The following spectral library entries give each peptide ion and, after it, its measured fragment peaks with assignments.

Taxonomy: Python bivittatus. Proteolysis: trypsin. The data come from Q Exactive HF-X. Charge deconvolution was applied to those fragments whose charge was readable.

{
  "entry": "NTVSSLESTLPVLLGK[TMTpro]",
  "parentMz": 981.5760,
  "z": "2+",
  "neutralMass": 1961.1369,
  "peak_list": {"110.072": 5, "120.081": 4, "169.133": [3, "int(PV-CO)"], "175.119": 2, "188.103": [3, "a2"], "197.128": [4, "int(PV)"], "198.087": [5, "b2-H2O"], "201.123": [3, "int(TV)"], "216.098": [13, "b2"], "230.170": 8, "233.180": 4, "242.150": 2, "243.134": [2, "int(LE)"], "270.142": 5, "297.156": [9, "b3-H2O"], "305.214": [7, "whole tag"], "310.212": [7, "int(LPV)"], "315.166": [9, "b3"], "323.225": 8, "384.188": [4, "b4-H2O"], "388.288": 5, "402.198": [4, "b4"], "404.282": 3, "417.198": [5, "int(SSLE)"], "451.320": [24, "y1"], "453.209": 4, "470.260": 2, "471.220": [4, "b5-H2O"], "508.341": [49, "y2"], "534.284": 3, "548.372": 3, "550.389": 3, "566.294": 4, "567.275": 3, "569.257": 2, "580.362": 2, "584.304": [7, "b6-H2O"], "602.314": [3, "b6"], "621.425": [26, "y3"], "647.369": 5, "668.324": 2, "696.318": 3, "697.457": 4, "701.468": 2, "713.347": [4, "b7-H2O"], "714.329": [4, "b7-NH3"], "731.357": [5, "b7"], "734.402": 2, "734.510": [22, "y4"], "760.452": 9, "833.579": [4, "y5"], "847.484": 3, "873.536": 3, "883.413": 5, "912.621": 2, "930.631": [100, "y6"], "1043.715": [13, "y7"], "1114.608": 3, "1144.761": [6, "y8"], "1231.796": [8, "y9"], "1360.837": [4, "y10"], "1800.954": 2, "1805.965": 4, "1962.086": 6}
}
Chance of being right: 0.99